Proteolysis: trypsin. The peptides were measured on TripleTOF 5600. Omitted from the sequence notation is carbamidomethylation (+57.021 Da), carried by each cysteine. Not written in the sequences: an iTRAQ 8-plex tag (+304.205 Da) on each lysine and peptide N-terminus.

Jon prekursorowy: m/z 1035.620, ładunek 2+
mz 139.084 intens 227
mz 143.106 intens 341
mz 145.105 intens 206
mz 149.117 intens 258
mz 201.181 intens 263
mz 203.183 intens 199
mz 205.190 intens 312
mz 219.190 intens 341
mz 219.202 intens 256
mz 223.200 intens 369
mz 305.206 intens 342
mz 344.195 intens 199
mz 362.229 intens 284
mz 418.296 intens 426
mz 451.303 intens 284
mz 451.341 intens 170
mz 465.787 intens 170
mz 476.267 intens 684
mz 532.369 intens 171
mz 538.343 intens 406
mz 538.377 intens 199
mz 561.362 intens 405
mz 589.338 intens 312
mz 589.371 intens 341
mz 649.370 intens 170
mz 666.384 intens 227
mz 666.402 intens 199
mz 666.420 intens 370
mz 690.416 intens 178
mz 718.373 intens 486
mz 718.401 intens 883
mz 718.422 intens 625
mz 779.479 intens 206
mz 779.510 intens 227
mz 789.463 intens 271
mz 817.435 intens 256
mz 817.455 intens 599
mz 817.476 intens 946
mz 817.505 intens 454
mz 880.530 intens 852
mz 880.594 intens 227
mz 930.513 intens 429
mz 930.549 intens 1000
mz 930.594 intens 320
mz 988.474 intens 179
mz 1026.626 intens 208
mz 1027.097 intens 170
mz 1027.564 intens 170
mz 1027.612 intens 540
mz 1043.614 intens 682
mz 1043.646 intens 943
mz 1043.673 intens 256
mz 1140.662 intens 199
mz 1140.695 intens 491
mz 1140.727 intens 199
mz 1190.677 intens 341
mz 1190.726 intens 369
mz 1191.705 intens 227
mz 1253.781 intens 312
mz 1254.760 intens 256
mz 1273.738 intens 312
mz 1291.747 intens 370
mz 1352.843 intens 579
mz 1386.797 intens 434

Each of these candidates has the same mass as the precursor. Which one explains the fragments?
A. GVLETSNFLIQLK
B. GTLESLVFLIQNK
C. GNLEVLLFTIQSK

C
Compare the matched b and y ions: 1 for A, 1 for B and 16 for C.

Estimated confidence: firm
What each peak is: b6 930.549; b5 817.476; b7 1043.646; b4 718.401; y5 880.530; y9 1352.843; y6 1027.612; y7 1140.695; y2 538.343; a3 561.362; b9 1291.747; b8 1190.726; b3 589.371; y8 1253.781; b9-H2O 1273.738; b1 362.229; y11-NH3++ 789.463; parent-H2O++ 1026.626; y4 779.479; y3 666.402; y3-NH3 649.370; parent-NH3++ 1027.097